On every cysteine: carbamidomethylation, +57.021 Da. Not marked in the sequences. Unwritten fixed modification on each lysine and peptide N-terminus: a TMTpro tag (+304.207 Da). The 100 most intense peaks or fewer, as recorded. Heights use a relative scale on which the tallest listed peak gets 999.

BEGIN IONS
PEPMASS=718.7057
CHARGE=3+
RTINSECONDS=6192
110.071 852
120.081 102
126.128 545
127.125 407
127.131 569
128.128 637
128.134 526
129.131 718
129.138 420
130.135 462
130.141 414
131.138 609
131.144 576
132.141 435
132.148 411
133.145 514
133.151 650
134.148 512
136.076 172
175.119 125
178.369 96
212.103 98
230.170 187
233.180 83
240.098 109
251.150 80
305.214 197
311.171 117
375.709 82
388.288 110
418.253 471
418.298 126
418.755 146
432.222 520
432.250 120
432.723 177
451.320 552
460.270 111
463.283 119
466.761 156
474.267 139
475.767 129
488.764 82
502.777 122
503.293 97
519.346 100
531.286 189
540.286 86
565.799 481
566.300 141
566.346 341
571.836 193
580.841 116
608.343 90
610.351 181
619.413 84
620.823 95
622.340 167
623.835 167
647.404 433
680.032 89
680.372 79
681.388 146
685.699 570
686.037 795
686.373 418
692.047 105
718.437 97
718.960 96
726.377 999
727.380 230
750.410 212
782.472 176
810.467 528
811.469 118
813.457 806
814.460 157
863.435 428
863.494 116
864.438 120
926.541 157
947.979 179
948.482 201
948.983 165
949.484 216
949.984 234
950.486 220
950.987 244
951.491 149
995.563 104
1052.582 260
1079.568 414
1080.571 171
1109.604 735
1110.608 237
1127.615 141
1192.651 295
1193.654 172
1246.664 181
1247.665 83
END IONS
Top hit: LTQYHGGS(+79.97)LPNVSQLR [0.99]
Modified residues: phosphorylation on S8
Elemental formula: C85[13C]7H150N25[15N]2O30P
Calculated mass: 2153.0955 Da
Precursor error: -0.1 ppm
Matched intensity: 57%
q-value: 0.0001
Protein's organism: Mus musculus
Precursor neutral mass: 2153.095 Da
Annotation:
imm(H) 110.071
reporter 126.128
reporter 127.125
reporter 127.131
reporter 128.128
reporter 128.134
reporter 129.131
reporter 129.138
reporter 130.135
reporter 130.141
reporter 131.138
reporter 131.144
reporter 132.141
reporter 132.148
reporter 133.145
reporter 133.151
reporter 134.148
imm(Y) 136.076
y1 175.119
PN internal 212.103
whole tag 305.214
PNV internal 311.171
b1 418.298
b5²⁺ 474.267
b6²⁺ 502.777
y4 503.293
b2 519.346
b7²⁺ 531.286
b8-H3PO4²⁺ 565.799
b8-H3PO4²⁺ 13C 566.300
a3 619.413
b9-H3PO4²⁺ 622.340
y12-H3PO4²⁺ 623.835
b3 647.404
a4 782.472
b4 810.467
b4 13C 811.469
y7 813.457
y7 13C 814.460
y8 926.541
y9-H3PO4 995.563
y10-H3PO4 1052.582
y11-H3PO4 1109.604
y11-H3PO4 13C 1110.608
y12-H3PO4 1246.664
y12-H3PO4 13C 1247.665

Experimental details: The analysed material came from Mus musculus. Sample details: material: pancreas tissue; extract: phosphopeptide enrichment (Fe-NTA). enzyme=trypsin. Recorded with HCD fragmentation (instrument: Orbitrap Fusion Lumos).